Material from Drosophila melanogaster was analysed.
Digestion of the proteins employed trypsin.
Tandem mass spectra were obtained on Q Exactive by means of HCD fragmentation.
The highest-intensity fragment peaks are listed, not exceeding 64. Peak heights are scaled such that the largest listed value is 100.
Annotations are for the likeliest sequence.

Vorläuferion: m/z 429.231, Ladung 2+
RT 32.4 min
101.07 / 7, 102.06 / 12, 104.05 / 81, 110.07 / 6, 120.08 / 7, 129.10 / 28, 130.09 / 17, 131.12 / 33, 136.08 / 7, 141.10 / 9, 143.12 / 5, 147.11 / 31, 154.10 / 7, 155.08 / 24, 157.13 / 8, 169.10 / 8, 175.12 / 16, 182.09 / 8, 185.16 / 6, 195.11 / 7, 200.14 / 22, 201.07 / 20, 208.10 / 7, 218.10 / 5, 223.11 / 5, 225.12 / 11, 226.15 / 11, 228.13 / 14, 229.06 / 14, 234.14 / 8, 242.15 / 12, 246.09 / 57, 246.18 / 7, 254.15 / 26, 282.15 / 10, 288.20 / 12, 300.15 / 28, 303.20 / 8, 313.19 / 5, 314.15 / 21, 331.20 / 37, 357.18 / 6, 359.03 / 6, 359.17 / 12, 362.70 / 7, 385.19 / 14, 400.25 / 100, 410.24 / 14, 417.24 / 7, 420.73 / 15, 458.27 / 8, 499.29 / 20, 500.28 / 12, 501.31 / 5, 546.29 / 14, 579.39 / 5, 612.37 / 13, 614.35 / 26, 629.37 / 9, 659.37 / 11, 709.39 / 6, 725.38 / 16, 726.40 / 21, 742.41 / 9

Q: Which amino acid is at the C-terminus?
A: Lysine (K).

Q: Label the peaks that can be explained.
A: 147.11 y1+, 234.14 y2+, 331.20 y3+, 499.29 y5+, 612.37 y6+, 246.09 b2+, 359.17 b3+, 129.10 y1-H2O+, 130.09 y1-NH3+, 313.19 y3-H2O+, 410.24 y4-H2O+, 709.39 y7-NH3+, 229.06 b2-NH3+, 218.10 a2+, 282.15 int(PPS), 104.05 imm(M)

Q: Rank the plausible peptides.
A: MNLAPPSK
Confidence: 0.99
Runners-up: -